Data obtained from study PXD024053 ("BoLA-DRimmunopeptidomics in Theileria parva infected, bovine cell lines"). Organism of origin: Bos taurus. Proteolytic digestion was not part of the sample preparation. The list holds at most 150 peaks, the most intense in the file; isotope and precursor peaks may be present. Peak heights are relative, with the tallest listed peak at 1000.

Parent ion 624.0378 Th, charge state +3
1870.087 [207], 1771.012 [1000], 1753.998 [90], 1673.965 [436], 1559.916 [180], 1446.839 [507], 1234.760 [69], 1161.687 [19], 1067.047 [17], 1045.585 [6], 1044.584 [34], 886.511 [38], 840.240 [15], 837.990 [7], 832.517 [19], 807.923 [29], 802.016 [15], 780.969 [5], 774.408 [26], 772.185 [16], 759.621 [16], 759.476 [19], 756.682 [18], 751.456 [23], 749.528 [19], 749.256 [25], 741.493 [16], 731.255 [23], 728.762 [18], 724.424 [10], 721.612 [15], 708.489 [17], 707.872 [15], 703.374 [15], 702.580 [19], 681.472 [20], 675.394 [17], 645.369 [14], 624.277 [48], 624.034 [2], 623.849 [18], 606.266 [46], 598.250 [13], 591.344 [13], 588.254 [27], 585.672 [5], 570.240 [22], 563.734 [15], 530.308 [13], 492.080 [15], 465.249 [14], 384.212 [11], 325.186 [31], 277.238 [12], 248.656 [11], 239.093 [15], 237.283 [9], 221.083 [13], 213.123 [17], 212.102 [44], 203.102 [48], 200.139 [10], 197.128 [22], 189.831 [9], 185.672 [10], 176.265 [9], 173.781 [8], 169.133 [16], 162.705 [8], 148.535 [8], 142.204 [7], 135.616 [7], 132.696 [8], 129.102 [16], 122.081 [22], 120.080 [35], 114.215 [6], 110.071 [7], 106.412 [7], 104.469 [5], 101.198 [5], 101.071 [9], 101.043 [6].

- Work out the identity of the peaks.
  169.13 -> a2 | 197.13 -> b2 | 212.10 -> internal PN | 213.12 -> y2 | 325.19 -> internal PNL | 624.03 -> precursor³⁺ | 675.39 -> y12²⁺ | 724.42 -> b13²⁺ | 1234.76 -> y11 | 1446.84 -> y13 | 1559.92 -> y14 | 1673.97 -> y15 | 1754.00 -> y16-NH3 | 1771.01 -> y16 | 1870.09 -> precursor

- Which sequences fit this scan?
  VPNLPDISSIRRVPLPP - near certain, 99%

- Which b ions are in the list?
  b2 and b13.

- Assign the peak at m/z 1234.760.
  m/z 1234.760 is identified as y11, representing the last 11 residues (ISSIRRVPLPP), charge 1+.

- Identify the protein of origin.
  Nuclear pore complex protein Nup155 (NUP155, A0A3Q1M9F3), residues 133 to 149.

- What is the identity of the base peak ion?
  What appears at m/z 1771.012 is y16, namely the last 16 residues (PNLPDISSIRRVPLPP), charge 1+.